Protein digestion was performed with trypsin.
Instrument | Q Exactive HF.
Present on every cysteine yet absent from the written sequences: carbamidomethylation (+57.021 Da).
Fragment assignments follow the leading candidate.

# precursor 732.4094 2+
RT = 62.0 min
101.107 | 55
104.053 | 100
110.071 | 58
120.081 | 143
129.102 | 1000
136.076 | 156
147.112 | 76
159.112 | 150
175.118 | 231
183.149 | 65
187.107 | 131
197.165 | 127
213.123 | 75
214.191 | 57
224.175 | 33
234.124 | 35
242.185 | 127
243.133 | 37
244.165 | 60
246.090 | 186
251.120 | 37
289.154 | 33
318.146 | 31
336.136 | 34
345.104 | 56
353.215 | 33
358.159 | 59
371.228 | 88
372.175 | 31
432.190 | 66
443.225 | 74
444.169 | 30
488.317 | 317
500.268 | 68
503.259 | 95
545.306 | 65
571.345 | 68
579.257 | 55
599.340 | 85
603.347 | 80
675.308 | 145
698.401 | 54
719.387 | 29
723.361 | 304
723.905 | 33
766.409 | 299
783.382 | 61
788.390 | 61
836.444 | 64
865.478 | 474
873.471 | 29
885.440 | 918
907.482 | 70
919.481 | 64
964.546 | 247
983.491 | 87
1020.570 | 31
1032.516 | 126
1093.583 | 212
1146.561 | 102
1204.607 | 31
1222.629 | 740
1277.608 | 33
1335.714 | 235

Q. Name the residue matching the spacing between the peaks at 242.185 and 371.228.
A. Observed 129.043, residue mass 129.043, matched to glutamate (E).

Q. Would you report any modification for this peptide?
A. No reportable modification.

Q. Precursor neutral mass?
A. Multiplying (m/z − 1.00728) by 2 gives a neutral mass of 1462.804 Da.

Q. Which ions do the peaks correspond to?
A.
ion	m/z
y1	175.118
y4	488.317
y5	603.347
y6	766.409
y7	865.478
y8	964.546
y9	1093.583
y10	1222.629
y11	1335.714
b2	242.185
b3	371.228
b4	500.268
b5	599.340
b6	698.401
y10-H2O	1204.607
b2-H2O	224.175
b3-H2O	353.215
a1	101.107
a2	214.191
a5	571.345
internal IE	243.133
internal EEV	358.159
internal IEE	372.175
Y immonium	136.076

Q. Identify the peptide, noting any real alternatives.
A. KIEEVVYDLSIR - 99%
Looks chimeric with: SVMNFPIGDQAER, 2+, precursor 732.35. Ions: b2 187.107, b3 318.146, b4 432.190, y4 503.259, b5 579.257, y6 675.308, y7 788.390, y8 885.440